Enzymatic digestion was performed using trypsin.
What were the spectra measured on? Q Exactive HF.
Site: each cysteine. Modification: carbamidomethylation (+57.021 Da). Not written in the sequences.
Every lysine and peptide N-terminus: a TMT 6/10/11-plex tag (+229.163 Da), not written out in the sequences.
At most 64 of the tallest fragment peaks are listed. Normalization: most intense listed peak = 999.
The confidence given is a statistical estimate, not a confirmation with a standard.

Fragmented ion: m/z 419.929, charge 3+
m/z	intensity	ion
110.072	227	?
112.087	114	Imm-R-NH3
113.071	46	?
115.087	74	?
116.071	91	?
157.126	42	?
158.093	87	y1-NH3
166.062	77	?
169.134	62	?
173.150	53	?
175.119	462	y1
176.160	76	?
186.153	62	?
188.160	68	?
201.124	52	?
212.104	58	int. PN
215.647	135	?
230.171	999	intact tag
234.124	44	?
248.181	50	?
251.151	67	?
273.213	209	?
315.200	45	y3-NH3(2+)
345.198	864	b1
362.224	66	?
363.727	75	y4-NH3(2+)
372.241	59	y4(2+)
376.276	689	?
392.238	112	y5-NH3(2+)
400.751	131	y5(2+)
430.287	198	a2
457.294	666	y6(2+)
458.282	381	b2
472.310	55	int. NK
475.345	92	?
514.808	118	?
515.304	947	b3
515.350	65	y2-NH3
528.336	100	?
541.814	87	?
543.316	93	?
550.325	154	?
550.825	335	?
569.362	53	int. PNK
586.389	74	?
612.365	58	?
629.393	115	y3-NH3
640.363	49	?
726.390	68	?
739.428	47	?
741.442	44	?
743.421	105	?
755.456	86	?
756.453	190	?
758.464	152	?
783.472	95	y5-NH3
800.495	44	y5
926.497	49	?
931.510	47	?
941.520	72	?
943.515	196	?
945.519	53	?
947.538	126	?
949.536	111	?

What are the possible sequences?
1. DIGPNKR	near certain

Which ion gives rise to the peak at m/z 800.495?
m/z 800.495 is due to y5, that is, the last 5 residues (GPNKR), charge 1+.

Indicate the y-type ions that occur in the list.
y1, y4, y5 and y6.